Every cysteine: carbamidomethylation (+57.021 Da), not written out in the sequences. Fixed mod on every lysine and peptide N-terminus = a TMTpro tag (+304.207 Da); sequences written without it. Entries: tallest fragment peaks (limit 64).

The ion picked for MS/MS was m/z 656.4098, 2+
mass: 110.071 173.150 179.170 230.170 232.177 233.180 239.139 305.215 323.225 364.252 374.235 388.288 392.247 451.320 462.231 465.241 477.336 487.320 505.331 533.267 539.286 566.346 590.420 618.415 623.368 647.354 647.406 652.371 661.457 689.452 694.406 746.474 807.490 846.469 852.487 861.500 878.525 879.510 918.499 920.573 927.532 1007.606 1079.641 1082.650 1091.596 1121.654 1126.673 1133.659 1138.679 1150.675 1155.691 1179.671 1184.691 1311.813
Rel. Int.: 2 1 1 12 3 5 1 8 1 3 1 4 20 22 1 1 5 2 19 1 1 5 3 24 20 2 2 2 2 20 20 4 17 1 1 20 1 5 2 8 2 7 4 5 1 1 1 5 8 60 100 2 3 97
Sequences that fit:
1. SILAGDK (confidence 99%)
Matched intensity: 56%; Cleavages seen: 6 of 6; Residues the ladder does not order: none
Peak labels: 451.320 -> y1, 566.346 -> y2, 623.368 -> y3, 694.406 -> y4, 807.490 -> y5, 920.573 -> y6, 392.247 -> b1, 505.331 -> b2, 618.415 -> b3, 689.452 -> b4, 746.474 -> b5, 861.500 -> b6, 487.320 -> b2-H2O, 364.252 -> a1, 477.336 -> a2, 590.420 -> a3, 661.457 -> a4, 647.406 -> prec-H2O++, 1311.813 -> prec, 305.215 -> whole tag

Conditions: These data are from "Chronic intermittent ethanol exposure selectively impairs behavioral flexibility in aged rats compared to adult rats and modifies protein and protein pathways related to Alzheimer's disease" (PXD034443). Taxonomy: Rattus norvegicus. Recorded for this sample: material: hippocampus; time: young adult (8 weeks old at start); tmt mix: ethanol gavage and water gavage rats; fraction: 10. Protease for the digest: trypsin. Mass spectrometer used: Q Exactive HF.